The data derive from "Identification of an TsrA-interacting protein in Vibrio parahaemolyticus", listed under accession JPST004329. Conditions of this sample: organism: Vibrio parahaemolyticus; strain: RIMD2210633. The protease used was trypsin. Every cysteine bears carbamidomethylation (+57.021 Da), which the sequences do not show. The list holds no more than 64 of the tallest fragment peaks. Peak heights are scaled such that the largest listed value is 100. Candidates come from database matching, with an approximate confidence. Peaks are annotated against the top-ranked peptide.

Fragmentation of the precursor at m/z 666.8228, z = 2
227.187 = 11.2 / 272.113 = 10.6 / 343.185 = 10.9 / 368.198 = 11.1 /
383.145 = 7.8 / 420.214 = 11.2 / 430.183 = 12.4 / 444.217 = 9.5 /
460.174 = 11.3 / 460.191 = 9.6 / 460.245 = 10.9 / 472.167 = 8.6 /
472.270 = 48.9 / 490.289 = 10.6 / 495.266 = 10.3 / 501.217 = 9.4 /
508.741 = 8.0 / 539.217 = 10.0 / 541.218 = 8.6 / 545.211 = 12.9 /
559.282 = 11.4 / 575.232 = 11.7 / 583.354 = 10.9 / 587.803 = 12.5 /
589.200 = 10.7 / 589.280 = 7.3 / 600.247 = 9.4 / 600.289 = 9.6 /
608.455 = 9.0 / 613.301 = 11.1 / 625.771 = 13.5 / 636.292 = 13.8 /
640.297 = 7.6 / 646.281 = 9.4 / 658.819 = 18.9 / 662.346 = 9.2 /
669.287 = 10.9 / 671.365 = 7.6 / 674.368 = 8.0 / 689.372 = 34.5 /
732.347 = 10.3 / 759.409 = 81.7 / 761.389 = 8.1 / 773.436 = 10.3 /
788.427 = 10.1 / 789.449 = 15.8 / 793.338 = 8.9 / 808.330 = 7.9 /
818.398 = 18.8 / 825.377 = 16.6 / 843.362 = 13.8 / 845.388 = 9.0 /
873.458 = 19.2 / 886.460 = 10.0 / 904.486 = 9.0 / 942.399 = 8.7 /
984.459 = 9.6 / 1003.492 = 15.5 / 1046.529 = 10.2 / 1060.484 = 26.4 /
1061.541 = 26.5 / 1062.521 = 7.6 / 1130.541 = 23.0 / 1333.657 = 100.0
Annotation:
m/z 759.409: y_7
m/z 1130.541: y_11
m/z 873.458: y_8
m/z 460.191: b_5
m/z 662.346: y_6
m/z 942.399: b_10
Best hit: MAAGENPAAEMIK
Certainty: strong
PTMs: none
Formula: C55H93N15O19S2
Theoretical neutral mass: 1331.6214 Da
Error: +7.3 ppm
Bond coverage: 5 of 12
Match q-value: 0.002